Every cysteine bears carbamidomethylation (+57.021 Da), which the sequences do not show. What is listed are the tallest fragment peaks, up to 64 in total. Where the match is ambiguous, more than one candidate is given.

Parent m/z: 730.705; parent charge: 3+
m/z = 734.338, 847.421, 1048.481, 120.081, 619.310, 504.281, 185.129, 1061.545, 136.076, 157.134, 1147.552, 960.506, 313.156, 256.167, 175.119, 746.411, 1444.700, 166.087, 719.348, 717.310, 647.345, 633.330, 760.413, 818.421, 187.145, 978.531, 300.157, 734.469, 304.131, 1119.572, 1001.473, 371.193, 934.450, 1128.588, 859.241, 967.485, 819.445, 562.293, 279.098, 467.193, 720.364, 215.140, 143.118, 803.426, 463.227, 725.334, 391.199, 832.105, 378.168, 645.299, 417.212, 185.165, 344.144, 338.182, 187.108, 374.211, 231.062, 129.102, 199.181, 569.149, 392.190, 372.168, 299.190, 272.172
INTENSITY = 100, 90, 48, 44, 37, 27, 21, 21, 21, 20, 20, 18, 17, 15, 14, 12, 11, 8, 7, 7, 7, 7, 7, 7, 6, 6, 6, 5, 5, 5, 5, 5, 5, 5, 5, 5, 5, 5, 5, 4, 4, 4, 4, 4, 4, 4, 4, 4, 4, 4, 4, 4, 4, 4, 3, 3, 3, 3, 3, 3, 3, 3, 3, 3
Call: ALALDYVYGYTIIN[Deamidated]DITDR (prob. 99%)
Chemical formula: C100H152N22O33
Monoisotopic mass: 2189.0892 Da
Intensity explained: 60%
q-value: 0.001
Source protein: Uncharacterized protein SAV0968 (SAV0968, Q99VC2)
Taxon: Staphylococcus aureus
Measured neutral mass: 2189.093 Da
Residues whose order the peaks leave open: A1-L2, L4-Y6, Y8-Y10, T17-D18
Annotation: 136.076 is Y immonium | 157.134 is a2 | 175.119 is y1 | 185.129 is b2 | 187.145 is internal-TI-CO | 215.140 is internal-TI | 231.062 is internal-N[Deamidated]D | 256.167 is b3 | 279.098 is internal-DY | 300.157 is internal-ALD | 378.168 is internal-DYV | 391.199 is y3 | 504.281 is y4 | 619.310 is y5 | 647.345 is b6 | 717.310 is y6-NH3 | 734.338 is y6 | 746.411 is b7 | 847.421 is y7 | 960.506 is y8 | 1061.545 is y9 | 1444.700 is y12

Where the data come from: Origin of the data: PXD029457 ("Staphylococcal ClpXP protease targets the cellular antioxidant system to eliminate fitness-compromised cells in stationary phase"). Material from Staphylococcus aureus was analysed. Protease: trypsin. Instrument for these spectra: Orbitrap Fusion Lumos.